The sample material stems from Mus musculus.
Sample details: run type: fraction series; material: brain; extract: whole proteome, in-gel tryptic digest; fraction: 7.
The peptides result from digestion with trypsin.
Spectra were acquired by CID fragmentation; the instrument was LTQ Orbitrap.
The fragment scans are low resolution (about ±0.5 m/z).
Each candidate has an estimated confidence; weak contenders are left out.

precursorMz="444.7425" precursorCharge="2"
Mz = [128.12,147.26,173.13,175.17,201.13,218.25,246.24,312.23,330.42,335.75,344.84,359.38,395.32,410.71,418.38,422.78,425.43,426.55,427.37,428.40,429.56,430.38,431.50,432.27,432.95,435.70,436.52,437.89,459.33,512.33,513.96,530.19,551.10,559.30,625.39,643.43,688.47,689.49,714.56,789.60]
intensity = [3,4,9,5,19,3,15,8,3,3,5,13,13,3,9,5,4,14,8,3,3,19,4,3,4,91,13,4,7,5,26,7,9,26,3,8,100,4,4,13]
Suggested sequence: VTEEAIAR [99%]
Mods: none
Formula: C37H65N11O14
Calculated mass: 887.4712 Da
Mass error: -0.9 ppm
Share of listed intensity explained: 74%
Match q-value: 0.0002
Protein match: Nuclear receptor-binding protein 2 (Nrbp2, Q91V36)
Organism: Mus musculus
Observed mass: 887.470 Da
Order not fixed by the main ion series: none
Peaks accounted for: 175.17 is y1, 246.24 is y2, 359.38 is y3, 430.38 is y4, 559.30 is y5, 688.47 is y6, 344.84 is y6^2, 789.60 is y7, 395.32 is y7^2, 201.13 is b2, 459.33 is b4, 643.43 is b6, 714.56 is b7, 312.23 is b3-H2O, 512.33 is b5-H2O, 625.39 is b6-H2O, 173.13 is a2, 435.70 is prec-H2O^2, 431.50 is y4 M+1, 689.49 is y6 M+1